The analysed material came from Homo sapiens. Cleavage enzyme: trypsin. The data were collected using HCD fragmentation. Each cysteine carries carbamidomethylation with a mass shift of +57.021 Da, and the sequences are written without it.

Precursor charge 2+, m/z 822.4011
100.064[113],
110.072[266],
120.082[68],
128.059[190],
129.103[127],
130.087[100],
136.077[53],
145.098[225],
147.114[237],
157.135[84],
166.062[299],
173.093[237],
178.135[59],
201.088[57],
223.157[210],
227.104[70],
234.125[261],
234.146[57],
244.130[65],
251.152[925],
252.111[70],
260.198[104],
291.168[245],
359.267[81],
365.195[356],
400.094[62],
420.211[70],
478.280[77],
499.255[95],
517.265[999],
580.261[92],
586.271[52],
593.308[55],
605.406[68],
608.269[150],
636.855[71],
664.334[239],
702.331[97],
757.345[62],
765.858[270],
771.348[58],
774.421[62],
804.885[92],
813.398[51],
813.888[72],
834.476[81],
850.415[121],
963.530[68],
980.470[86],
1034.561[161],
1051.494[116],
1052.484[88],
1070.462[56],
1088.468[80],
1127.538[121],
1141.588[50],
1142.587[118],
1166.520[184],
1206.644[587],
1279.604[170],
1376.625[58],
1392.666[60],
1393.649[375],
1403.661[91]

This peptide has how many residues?
Residue count: 14.

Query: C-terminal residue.
Lysine (K)

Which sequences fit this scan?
{"LHNLN(+0.98)SNWFPEGSK": "probable, 95%"}

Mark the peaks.
m/z 110.072: Imm-H
m/z 120.082: Imm-F
m/z 129.103: y1-H2O
m/z 130.087: y1-NH3
m/z 147.114: y1
m/z 223.157: a2
m/z 227.104: internal PE
m/z 234.146: y2
m/z 251.152: b2
m/z 252.111: internal HN
m/z 291.168: y3
m/z 365.195: b3
m/z 420.211: y4
m/z 478.280: b4
m/z 499.255: y5-H2O
m/z 517.265: y5
m/z 593.308: b5
m/z 664.334: y6
m/z 757.345: y13-NH3²⁺
m/z 765.858: y13²⁺
m/z 813.398: precursor-H2O²⁺
m/z 813.888: precursor-NH3²⁺
m/z 850.415: y7
m/z 980.470: b8
m/z 1051.494: y9
m/z 1127.538: b9
m/z 1166.520: y10
m/z 1279.604: y11
m/z 1376.625: y12-NH3
m/z 1393.649: y12

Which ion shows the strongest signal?
Peak at m/z 517.265, assigned y5: the last 5 residues (PEGSK), charge 1+.

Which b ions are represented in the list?
b2, b3, b4, b5, b8 and b9.

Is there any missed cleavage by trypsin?
No missed cleavages.

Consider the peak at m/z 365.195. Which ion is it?
Assignment for m/z 365.195: b3, i.e. the first 3 residues (LHN), charge 1+.